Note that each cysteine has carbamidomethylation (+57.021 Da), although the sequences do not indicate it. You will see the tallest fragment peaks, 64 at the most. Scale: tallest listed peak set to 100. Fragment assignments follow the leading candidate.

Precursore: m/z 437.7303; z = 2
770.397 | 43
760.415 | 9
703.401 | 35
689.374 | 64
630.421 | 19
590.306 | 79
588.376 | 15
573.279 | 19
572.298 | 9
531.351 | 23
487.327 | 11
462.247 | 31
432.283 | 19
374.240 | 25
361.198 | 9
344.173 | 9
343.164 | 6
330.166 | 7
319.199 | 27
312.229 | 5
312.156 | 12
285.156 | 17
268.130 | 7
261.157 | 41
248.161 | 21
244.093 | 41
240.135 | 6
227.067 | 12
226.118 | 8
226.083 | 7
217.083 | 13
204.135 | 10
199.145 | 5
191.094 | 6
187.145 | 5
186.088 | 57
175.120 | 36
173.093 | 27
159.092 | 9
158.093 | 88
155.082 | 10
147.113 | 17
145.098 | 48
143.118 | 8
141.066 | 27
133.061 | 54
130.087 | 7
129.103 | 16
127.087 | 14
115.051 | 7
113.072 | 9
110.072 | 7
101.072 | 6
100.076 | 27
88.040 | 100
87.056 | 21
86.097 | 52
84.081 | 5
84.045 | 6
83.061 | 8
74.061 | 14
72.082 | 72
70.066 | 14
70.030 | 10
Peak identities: 175.12 -> y1, 361.20 -> y2, 462.25 -> y3, 590.31 -> y4, 689.37 -> y5, 760.42 -> y6, 186.09 -> b2, 285.16 -> b3, 344.17 -> y2-NH3, 572.30 -> y4-H2O, 573.28 -> y4-NH3, 268.13 -> b3-NH3, 87.06 -> a1, 158.09 -> a2, 72.08 -> immonium V, 74.06 -> immonium T, 84.05 -> immonium Q-NH3, 101.07 -> immonium Q, 159.09 -> immonium W
Top candidate: NAVQTWR
Est. probability: 99%
Lower-ranked matches: -
Molecular formula: C38H59N13O11; Theoretical neutral mass: 873.4457 Da; Share of listed intensity explained: 39%; Backbone bonds with an ion: 6 of 6; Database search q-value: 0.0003; Protein's organism: Streptomyces rimosus; Precursor neutral mass: 873.446 Da

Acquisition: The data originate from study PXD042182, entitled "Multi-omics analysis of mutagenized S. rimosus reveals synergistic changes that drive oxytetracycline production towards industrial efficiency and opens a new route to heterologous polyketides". This one is from Streptomyces rimosus subsp. rimosus. Recorded for this sample: material: cells. Digestion of the proteins employed trypsin. The spectra were recorded on Q Exactive HF. Charge deconvolution was applied to those fragments whose charge was readable.